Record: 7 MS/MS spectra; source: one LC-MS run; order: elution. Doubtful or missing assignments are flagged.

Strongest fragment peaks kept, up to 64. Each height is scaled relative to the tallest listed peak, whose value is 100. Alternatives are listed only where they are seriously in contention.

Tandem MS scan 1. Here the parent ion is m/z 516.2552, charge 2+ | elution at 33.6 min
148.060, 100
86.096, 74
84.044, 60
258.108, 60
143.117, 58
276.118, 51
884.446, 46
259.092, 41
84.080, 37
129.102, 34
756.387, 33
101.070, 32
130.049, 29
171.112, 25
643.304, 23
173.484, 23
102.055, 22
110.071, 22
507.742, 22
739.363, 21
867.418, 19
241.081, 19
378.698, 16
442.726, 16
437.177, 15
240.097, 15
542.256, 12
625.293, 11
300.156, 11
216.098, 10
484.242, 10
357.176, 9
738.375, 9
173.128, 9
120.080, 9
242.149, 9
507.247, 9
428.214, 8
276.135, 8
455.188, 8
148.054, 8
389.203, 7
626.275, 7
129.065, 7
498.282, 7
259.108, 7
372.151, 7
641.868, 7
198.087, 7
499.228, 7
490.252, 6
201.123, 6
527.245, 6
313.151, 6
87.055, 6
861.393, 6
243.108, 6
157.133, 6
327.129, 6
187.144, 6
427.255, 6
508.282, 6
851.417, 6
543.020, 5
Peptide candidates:
1) AVEQNTLQE: 0.99
Modifications: none
Protein match: SH3 domain-binding glutamic acid-rich-like protein 3 (SH3BGRL3, Q9H299)
Neutral mass: 1030.496 Da
Explained peaks: 148.060 = y1, 276.118 = y2, 389.203 = y3, 490.252 = y4, 861.393 = y7, 171.112 = b2, 300.156 = b3, 428.214 = b4, 542.256 = b5, 643.304 = b6, 756.387 = b7, 884.446 = b8, 130.049 = y1-H2O, 258.108 = y2-H2O, 259.092 = y2-NH3, 625.293 = b6-H2O, 626.275 = b6-NH3, 738.375 = b7-H2O, 739.363 = b7-NH3, 867.418 = b8-NH3, 143.117 = a2, 507.247 = p-H2O^2, 507.742 = p-NH3^2, 198.087 = internal NT-H2O, 216.098 = internal NT, 242.149 = internal LQ, 243.108 = internal QN, 357.176 = internal VEQ, 372.151 = internal EQN, 84.044 = imm. E-H2O, 86.096 = imm. L/I, 87.055 = imm. N, 101.070 = imm. Q, 102.055 = imm. E

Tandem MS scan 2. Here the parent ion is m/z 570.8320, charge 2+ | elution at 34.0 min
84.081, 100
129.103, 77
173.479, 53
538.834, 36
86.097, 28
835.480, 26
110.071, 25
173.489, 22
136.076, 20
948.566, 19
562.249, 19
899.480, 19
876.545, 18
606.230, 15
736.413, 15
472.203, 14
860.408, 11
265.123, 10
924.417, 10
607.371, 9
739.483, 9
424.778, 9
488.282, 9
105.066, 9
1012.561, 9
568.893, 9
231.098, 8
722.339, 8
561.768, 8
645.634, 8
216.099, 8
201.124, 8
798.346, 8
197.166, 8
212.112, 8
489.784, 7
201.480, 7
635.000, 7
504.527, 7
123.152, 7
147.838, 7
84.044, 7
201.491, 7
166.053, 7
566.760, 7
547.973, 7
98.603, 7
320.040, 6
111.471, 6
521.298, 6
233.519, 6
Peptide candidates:
1) KLVERLHM(ox)V: 0.85
Modifications: oxidation on M8
Protein match: SWI/SNF-related matrix-associated actin-dependent regulator of chromatin subfamily A member 5 (SMARCA5, O60264)
Neutral mass: 1139.649 Da
Explained peaks: 265.123 = y2, 899.480 = y7, 1012.561 = y8, 739.483 = b6, 876.545 = b7, 201.124 = y2-CH4SO, 607.371 = y5-CH4SO, 736.413 = y6-CH4SO, 835.480 = y7-CH4SO, 948.566 = y8-CH4SO, 538.834 = p-CH4SO^2, 84.044 = imm. E-H2O, 84.081 = imm. K-NH3, 86.097 = imm. L/I, 110.071 = imm. H

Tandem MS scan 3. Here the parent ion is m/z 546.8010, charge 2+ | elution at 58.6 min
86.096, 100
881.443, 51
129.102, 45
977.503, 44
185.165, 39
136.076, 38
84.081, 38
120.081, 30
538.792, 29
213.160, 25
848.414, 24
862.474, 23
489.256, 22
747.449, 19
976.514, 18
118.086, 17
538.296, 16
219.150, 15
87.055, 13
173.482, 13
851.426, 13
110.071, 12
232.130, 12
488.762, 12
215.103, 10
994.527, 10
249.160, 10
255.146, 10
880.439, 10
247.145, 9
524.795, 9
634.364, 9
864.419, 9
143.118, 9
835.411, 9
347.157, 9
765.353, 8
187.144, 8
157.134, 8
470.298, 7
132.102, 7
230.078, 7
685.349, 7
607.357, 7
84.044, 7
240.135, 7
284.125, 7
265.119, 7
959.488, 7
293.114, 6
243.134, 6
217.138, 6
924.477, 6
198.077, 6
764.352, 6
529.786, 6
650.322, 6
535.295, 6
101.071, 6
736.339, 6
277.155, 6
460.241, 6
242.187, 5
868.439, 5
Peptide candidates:
1) VLKEYLDNV: 0.90
Modifications: none
Neutral mass: 1091.587 Da
Explained peaks: 118.086 = y1, 232.130 = y2, 347.157 = y3, 460.241 = y4, 880.439 = y7, 213.160 = b2, 470.298 = b4, 215.103 = y2-NH3, 185.165 = a2, 84.044 = imm. E-H2O, 84.081 = imm. K-NH3, 86.096 = imm. L/I, 87.055 = imm. N, 136.076 = imm. Y

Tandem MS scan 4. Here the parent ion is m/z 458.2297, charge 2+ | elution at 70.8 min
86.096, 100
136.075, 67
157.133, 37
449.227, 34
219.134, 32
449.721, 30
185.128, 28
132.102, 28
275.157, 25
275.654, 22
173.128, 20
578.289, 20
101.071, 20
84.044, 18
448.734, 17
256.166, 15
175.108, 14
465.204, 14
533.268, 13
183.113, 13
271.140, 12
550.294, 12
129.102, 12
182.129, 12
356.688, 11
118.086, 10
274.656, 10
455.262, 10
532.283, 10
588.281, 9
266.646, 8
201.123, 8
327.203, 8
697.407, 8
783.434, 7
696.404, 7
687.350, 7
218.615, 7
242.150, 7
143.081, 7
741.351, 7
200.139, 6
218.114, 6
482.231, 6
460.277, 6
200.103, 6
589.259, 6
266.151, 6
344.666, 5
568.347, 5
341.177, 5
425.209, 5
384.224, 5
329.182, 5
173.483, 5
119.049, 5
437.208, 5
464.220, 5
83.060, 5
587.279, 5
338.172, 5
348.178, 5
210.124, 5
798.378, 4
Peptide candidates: no reliable match
Neutral mass: 914.445 Da
Part of the spectrum fits: ALAAQLQSI [z=2] - 132.102 = y1, 185.128 = b2, 219.134 = y2, 256.166 = b3, 327.203 = b4, 455.262 = b5, 460.277 = y4, 568.347 = b6, 696.404 = b7, 783.434 = b8

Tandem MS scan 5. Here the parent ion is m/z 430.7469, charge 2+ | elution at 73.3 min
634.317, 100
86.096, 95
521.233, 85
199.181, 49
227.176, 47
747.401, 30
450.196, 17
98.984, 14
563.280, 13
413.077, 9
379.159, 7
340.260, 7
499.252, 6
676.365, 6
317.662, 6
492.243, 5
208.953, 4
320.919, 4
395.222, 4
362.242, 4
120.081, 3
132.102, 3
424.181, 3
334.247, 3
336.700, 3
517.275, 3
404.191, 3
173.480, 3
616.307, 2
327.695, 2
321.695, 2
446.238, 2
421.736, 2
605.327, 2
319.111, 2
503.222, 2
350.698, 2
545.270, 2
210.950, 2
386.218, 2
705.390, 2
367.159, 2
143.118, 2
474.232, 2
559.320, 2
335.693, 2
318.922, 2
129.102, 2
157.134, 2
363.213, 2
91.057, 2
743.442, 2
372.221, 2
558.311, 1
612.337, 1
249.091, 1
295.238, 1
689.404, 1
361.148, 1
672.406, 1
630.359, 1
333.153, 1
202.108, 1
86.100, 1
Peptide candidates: not identified
Neutral mass: 859.479 Da

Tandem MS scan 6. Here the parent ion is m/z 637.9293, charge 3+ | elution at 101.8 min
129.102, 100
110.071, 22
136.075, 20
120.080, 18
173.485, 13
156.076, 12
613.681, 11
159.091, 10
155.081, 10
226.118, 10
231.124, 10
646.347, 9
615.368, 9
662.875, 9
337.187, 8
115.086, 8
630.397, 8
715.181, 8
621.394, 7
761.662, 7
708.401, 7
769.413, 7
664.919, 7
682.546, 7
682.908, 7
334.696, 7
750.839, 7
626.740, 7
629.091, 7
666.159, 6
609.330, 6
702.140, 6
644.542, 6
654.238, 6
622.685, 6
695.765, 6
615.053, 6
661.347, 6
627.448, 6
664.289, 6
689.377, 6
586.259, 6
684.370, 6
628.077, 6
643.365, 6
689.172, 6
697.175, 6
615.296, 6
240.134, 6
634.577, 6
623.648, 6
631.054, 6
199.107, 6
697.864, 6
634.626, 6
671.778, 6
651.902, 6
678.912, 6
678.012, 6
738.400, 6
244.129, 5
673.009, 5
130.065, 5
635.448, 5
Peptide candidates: none found
Neutral mass: 1910.766 Da

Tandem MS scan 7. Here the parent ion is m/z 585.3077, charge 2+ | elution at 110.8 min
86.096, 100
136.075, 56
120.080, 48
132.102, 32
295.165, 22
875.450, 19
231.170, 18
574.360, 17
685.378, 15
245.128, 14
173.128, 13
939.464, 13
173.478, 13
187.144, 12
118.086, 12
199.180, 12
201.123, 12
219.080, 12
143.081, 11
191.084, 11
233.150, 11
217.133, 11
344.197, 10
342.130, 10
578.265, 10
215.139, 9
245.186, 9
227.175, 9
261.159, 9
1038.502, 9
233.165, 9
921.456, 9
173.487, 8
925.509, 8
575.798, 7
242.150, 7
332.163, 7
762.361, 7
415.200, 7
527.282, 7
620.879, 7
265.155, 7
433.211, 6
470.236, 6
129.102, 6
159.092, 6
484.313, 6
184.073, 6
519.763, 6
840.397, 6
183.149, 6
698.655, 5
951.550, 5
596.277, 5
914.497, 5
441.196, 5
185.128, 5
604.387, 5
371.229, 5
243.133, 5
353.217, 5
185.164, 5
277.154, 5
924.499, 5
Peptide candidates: not identified
Neutral mass: 1168.601 Da

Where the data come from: Species sampled: Homo sapiens. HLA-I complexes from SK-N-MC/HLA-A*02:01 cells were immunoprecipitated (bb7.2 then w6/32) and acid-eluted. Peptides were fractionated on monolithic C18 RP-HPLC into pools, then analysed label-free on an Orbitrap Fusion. Sample details: run type: fraction series; strain: SK-N-MC expressing HLA-A*02:01; material: cells; health: Ewing sarcoma; treatment: interferon gamma; dose: 100 IU/mL; time: 24 h; extract: HLA class I peptides (bb7.2 immunoprecipitation); fraction: 9. The samples were not digested with a protease. These are HCD spectra acquired on Orbitrap Fusion.